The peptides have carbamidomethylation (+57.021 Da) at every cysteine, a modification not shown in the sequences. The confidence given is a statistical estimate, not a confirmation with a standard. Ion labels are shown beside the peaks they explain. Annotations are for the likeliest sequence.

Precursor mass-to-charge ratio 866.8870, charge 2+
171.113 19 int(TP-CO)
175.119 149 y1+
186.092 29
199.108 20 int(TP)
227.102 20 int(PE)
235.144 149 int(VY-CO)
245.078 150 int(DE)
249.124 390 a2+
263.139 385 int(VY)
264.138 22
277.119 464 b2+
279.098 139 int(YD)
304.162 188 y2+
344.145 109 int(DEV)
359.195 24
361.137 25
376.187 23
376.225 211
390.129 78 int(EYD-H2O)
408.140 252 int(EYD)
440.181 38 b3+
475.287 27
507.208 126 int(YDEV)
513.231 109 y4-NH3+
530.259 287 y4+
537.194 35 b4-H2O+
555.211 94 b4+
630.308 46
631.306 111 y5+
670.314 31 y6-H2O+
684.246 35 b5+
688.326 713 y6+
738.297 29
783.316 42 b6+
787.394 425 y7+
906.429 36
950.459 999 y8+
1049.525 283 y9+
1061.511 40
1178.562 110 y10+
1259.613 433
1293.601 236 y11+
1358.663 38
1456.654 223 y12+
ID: FEYDEVYVGTPEER 99%
Molecular formula: C78H109N17O28
Theoretical neutral mass: 1731.7628 Da
Error: -1.9 ppm

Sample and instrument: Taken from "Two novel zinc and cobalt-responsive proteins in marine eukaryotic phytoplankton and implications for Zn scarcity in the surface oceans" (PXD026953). Log-phase biomass pooled from duplicate cultures; SDS/HEPES lysis, DTT/iodoacetamide, magnetic bead (SP3-like) cleanup, overnight trypsin digestion; reverse-phase LC-MS/MS on a Q Exactive, technical triplicate injections, spectral counting. Recorded for this sample: organism: Thalassiosira pseudonana; strain: CCMP1335; material: whole cells; treatment: cobalt added (no zinc); time: log phase; medium: EDTA-buffered trace metal seawater medium. Cleavage enzyme: trypsin. Spectra from Q Exactive.